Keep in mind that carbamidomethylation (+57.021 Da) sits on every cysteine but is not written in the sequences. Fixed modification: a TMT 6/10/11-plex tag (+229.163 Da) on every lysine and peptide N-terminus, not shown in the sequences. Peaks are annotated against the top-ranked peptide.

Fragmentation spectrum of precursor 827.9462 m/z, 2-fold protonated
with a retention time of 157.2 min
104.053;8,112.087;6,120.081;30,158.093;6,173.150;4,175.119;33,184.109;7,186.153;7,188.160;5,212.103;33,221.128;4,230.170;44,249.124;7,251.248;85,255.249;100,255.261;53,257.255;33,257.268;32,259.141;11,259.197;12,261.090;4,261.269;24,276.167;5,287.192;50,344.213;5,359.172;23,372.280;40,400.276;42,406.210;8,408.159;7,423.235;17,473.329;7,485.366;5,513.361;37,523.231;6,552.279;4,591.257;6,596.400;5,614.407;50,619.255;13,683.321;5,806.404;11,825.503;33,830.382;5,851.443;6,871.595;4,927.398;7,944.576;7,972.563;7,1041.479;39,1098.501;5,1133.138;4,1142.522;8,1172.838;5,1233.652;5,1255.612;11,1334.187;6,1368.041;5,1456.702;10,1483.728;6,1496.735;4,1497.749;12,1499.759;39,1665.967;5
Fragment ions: y1+ 175.12, y2+ 276.17, y3+ 423.24, y4+ 552.28, y5+ 683.32, y6+ 830.38, y8+ 1041.48, y9+ 1142.52, y10+ 1255.61, b1+ 287.19, b2+ 400.28, b3+ 513.36, b4+ 614.41, b6+ 825.50, b7+ 972.56, y1-NH3+ 158.09, y2-NH3+ 259.14, y3-NH3+ 406.21, y7-NH3+ 927.40, b4-H2O+ 596.40, a1+ 259.20, a2+ 372.28, a3+ 485.37, a7+ 944.58, int. PN-CO 184.11, int. PN 212.10, int. FT-CO 221.13, int. FT 249.12, int. ME 261.09, int. PNF 359.17, int. FME 408.16, int. PNFME 619.26, imm. M 104.05, imm. R-NH3 112.09, imm. F 120.08, whole tag 230.17
Top hit: GILTPNFMEFTR [confident, 99%]
PTMs: only the fixed ones | Theoretical neutral mass: 1653.8752 Da

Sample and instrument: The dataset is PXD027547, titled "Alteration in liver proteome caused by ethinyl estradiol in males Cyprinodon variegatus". The sample is from Cyprinodon variegatus. Sample conditions: run type: fraction series; material: liver; sex: male; TMT mix: 5 ethinyl estradiol 100 ng/L pools and 5 solvent control (DMSO) pools; time: 7 days exposure. Proteins were cut into peptides with trypsin. MS instrument: LTQ Orbitrap Elite.